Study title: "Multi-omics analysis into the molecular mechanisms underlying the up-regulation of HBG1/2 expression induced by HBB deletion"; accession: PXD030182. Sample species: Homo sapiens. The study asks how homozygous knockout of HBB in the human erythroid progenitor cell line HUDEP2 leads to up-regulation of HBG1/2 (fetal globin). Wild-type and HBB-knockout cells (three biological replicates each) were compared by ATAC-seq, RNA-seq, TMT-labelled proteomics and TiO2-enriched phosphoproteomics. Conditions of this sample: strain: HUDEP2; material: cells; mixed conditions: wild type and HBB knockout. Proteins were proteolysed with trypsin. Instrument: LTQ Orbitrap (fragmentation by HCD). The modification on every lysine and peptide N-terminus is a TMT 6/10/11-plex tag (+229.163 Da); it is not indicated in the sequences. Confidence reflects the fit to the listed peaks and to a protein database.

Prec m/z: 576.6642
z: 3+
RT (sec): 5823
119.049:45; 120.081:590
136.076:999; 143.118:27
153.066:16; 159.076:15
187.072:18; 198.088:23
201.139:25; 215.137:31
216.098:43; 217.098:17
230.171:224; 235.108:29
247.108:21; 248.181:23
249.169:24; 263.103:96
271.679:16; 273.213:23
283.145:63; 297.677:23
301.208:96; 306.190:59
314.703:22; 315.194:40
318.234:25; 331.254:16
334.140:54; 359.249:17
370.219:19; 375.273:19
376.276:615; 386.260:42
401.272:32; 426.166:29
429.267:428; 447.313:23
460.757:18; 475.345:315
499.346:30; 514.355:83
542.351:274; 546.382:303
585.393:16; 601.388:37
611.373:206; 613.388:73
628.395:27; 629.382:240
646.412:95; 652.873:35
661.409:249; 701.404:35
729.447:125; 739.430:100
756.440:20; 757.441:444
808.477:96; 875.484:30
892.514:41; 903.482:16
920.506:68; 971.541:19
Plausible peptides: {"AQLSQYFDAVK": 0.99}
PTMs: only the fixed ones; Chemical formula: C74[13C]8H128N16[15N]2O22; Error: +2.8 ppm; Share of listed intensity explained: 86%; Protein: WW domain-binding protein 11 (WBP11, Q9Y2W2); Position in protein: 119-129; Protein's organism: Homo sapiens
Assigned peaks: 120.081: immonium F | 136.076: immonium Y | 159.076: internal DA-28 | 187.072: internal DA | 198.088: internal SQ-18 | 216.098: internal SQ | 230.171: tag ion | 235.108: internal FD-28 | 263.103: internal FD | 273.213: a_1 | 301.208: b_1 | 334.140: internal FDA | 359.249: y_1-17 | 376.276: y_1 | 401.272: a_2 | 426.166: internal YFD | 429.267: b_2 | 475.345: y_2 | 514.355: a_3 | 542.351: b_3 | 546.382: y_3 | 601.388: a_4 | 611.373: b_4-18 | 629.382: b_4 | 661.409: y_4 | 729.447: a_5 | 739.430: b_5-18 | 757.441: b_5 | 808.477: y_5 | 892.514: a_6 | 903.482: b_6-17 | 920.506: b_6 | 971.541: y_6